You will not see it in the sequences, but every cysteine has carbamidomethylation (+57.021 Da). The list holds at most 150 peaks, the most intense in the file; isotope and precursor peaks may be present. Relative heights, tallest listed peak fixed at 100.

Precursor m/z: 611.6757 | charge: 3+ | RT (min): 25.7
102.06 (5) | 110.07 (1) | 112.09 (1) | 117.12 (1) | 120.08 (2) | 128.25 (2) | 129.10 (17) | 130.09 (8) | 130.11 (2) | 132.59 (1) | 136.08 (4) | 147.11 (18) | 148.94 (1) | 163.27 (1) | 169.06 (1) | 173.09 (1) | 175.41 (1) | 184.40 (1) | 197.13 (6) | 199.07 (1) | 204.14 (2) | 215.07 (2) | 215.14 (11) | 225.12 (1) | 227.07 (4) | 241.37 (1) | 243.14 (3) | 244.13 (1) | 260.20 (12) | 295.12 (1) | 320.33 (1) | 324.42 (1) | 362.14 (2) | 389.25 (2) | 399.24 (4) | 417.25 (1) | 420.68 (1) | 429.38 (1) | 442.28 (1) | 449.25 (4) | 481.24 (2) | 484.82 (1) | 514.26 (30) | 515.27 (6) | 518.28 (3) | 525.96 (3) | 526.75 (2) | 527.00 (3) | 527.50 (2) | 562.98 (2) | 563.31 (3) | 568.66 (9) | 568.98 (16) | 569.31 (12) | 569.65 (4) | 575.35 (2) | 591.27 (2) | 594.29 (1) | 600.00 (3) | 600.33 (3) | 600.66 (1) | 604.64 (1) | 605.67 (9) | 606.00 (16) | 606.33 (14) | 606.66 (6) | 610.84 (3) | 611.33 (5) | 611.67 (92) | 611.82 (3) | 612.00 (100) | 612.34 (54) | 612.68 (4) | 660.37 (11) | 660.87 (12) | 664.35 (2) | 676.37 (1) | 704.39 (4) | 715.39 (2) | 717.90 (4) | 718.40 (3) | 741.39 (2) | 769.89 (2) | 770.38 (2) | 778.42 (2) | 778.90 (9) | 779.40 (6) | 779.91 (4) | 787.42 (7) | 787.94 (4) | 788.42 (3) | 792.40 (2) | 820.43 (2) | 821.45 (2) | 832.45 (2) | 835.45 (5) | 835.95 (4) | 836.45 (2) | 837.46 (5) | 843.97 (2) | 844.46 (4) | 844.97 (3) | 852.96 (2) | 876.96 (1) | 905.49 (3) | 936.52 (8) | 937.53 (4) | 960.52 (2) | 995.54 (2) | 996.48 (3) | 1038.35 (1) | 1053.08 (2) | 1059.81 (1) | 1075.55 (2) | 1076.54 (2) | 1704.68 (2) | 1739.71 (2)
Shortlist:
1. EIRDINRVYREELK (prob. 99%)
Modifications: none; Elemental formula: C79H133N25O25; Calculated monoisotopic mass: 1831.9904 Da; Share of listed intensity explained: 39%; Bond coverage: 11 of 13; From protein: Annexin A1 (ANXA1, P04083); Protein positions: 148-161; Species: Homo sapiens; Measured neutral mass: 1832.005 Da; Order taken from the database: I5-N6, Y9-R10
Fragment ions: 102.06 a1, 112.09 immonium R-NH3, 129.10 y1-H2O, 130.09 y1-NH3, 130.11 y1-H2O isotope, 136.08 immonium Y, 147.11 y1, 215.14 a2, 225.12 b2-H2O, 243.14 b2, 260.20 y2, 389.25 y3, 399.24 b3, 449.25 b7++, 514.26 b4, 515.27 b4 isotope, 518.28 y4, 568.66 y13+++, 605.67 p-H2O+++, 606.00 p-NH3+++, 606.33 p-NH3+++ isotope, 606.66 p-NH3+++ 2nd isotope, 660.37 y10++, 660.87 y10++ isotope, 717.90 y11++, 718.40 y11++ isotope, 741.39 b6, 778.42 b12-H2O++, 778.90 b12-NH3++, 779.40 b12-NH3++ isotope, 787.42 b12++, 820.43 y6-NH3, 835.45 b13-NH3++, 835.95 b13-NH3++ isotope, 836.45 b13-NH3++ 2nd isotope, 837.46 y6, 843.97 y13-NH3++, 936.52 y7, 937.53 y7 isotope

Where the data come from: Sampled organism(s): Homo sapiens. The peptides result from digestion with trypsin. The spectra were recorded with HCD fragmentation.